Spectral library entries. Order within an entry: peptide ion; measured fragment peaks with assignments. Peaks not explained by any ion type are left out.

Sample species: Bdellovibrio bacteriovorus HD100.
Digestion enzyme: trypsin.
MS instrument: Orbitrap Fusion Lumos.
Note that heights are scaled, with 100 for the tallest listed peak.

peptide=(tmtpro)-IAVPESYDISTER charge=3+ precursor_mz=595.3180
304.160 11 y2
305.214 22 tag ion
418.298 61 b1
489.335 100 b2
492.238 22 y4
588.407 79 b3
605.323 38 y5
720.350 23 y6
970.445 46 y8
1099.487 10 y9
1196.541 17 y10
Confidence: near certain, 99%